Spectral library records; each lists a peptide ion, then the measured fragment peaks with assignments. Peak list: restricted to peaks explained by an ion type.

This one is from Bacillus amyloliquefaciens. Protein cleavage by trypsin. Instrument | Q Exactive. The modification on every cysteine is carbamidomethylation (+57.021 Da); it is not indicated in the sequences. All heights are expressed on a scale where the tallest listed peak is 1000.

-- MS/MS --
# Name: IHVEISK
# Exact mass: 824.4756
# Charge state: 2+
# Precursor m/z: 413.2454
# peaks
110.072,777 Imm-H
129.103,708 y1-18
130.086,449 y1-17
147.113,381 y1
201.122,80 int(IS)
209.140,120 int(HV-28)
216.134,96 y2-18
223.156,102 a2
229.118,253 int(VE)
234.145,428 y2
237.134,220 int(HV)
251.150,561 b2
347.232,135 y3
348.168,259 int(HVE-18)
350.216,87 b3
356.703,1000 y6^2+
366.180,135 int(HVE)
476.271,109 y4
479.262,157 b4
575.339,387 y5
712.392,113 y6
Confidence: near certain, 99%

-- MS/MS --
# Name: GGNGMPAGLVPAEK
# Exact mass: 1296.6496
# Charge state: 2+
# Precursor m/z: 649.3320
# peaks
115.050,53 b2
141.102,46 int(PA-28)
147.114,44 y1
169.097,75 int(PA)
226.118,54 int(PAG)
258.146,41 y2-18
269.089,54 b4-17
276.158,52 y2
286.114,215 b4
298.140,52 int(PAE)
339.201,288 int(PAGL)
347.196,42 y3
400.125,63 b5-17
438.272,182 int(PAGLV)
441.256,49 y9^2+
444.245,1000 y4
543.316,62 y5
713.420,80 y7
784.448,48 y8
881.508,612 y9
Confidence: near certain, 99%

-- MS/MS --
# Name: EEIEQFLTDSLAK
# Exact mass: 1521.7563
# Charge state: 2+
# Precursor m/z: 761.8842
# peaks
101.071,91 Imm-Q
102.055,212 a1
120.081,301 Imm-F
129.103,56 y1-18
130.086,88 y1-17
147.112,200 y1
197.128,68 int(LT-18)
200.139,59 y2-18
215.138,75 int(LT)
218.150,118 y2
231.097,494 a2
240.097,53 int(EQ-18)
241.081,344 b2-18
243.133,326 int(EI)
258.109,89 int(EQ)
259.092,1000 b2
331.232,62 y3
354.165,288 b3-18
371.191,105 int(IEQ)
418.264,116 y4
533.292,106 y5
634.340,578 y6
747.423,554 y7
894.492,805 y8
1005.517,291 y9-17
1022.546,320 y9
1133.585,75 y10-18
1151.593,454 y10
1264.665,110 y11
Confidence: near certain, 99%

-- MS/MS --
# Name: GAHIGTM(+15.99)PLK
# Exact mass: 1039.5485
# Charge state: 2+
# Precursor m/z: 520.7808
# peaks
101.071,105 a2
110.071,1000 Imm-H
129.102,483 y1-18
130.086,267 y1-17
147.113,428 y1
248.114,413 b3-18
260.197,77 y2
266.124,912 b3
333.656,79 b7-18^2+
342.661,81 b7^2+
351.213,106 a4
357.249,467 y3
379.207,126 b4
424.752,169 y8-64^2+
440.286,66 y4-64
456.751,175 y8^2+
488.785,109 p-64^2+
537.274,65 b6
598.356,490 y6-64
620.312,87 b7-64
662.354,344 y6
666.297,80 b7-18
684.314,198 b7
711.438,406 y7-64
775.436,221 y7
Confidence: near certain, 99%

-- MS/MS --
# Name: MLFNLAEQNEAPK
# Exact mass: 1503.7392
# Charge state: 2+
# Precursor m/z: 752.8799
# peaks
101.071,256 Imm-Q
102.055,80 Imm-E
104.053,357 Imm-M
120.081,1000 Imm-F
129.103,340 y1-18
130.086,85 y1-17
147.113,264 y1
217.137,907 a2
244.165,284 y2
245.132,527 b2
375.203,101 int(LFN)
815.396,360 y7
886.426,624 y8
999.508,190 y9
1113.555,384 y10
Confidence: near certain, 99%